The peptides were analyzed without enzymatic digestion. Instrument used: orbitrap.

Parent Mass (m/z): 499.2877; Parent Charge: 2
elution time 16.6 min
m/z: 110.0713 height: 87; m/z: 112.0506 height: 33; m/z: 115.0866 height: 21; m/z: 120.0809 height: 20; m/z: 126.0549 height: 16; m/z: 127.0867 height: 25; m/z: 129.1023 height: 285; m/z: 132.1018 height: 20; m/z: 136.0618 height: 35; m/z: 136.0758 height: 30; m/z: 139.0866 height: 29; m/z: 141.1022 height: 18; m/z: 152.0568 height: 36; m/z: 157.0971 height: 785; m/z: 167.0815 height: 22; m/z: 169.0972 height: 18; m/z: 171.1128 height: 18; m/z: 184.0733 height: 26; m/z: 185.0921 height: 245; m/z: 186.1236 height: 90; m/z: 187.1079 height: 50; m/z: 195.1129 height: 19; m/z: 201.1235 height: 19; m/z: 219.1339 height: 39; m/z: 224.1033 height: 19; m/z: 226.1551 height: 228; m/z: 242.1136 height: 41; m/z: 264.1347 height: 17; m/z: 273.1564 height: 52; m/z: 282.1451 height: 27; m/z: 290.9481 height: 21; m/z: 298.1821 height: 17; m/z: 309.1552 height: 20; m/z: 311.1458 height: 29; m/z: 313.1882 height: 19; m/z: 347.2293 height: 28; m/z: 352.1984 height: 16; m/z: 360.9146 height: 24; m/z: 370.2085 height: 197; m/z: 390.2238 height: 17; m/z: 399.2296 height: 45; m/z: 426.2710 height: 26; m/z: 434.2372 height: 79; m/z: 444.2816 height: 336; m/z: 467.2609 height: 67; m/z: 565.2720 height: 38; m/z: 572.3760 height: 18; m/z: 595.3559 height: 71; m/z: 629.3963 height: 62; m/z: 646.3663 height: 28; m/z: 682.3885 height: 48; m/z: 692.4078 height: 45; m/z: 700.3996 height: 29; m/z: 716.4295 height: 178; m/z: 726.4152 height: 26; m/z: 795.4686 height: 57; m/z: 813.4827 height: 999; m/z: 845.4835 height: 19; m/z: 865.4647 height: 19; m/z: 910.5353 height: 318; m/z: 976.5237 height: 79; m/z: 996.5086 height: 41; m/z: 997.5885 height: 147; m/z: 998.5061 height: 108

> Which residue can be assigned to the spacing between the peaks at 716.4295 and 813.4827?
The gap comes to 97.0532. The residue that fits is proline (P), residue mass 97.0528.

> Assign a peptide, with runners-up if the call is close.
SPPSGKPKSL [99%]

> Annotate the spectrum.
132.1018 is y1, 157.0971 is a2, 167.0815 is b2-H2O, 185.0921 is b2, 186.1236 is int GK, 195.1129 is int PP, 201.1235 is y2-H2O, 219.1339 is y2, 224.1033 is int PSG-H2O, 226.1551 is int KP, 242.1136 is int PSG, 264.1347 is b3-H2O, 273.1564 is int SGK, 282.1451 is b3, 313.1882 is int PKS, 347.2293 is y3, 370.2085 is int PSGK, 390.2238 is b8++, 426.2710 is y4-H2O, 444.2816 is y4, 467.2609 is int PPSGK, 572.3760 is y5, 595.3559 is int PSGKPK, 629.3963 is y6, 716.4295 is y7, 795.4686 is y8-H2O, 813.4827 is y8, 910.5353 is y9

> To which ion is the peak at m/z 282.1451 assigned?
Peak at m/z 282.1451, assigned b3: the first 3 residues (SPP), charge 1+.

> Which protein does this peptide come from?
Laminin subunit alpha-3 (LAMA3, Q16787), residues 3110 to 3119.

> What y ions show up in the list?
y1, y2, y3, y4, y5, y6, y7, y8 and y9.

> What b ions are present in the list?
b2, b3 and b8.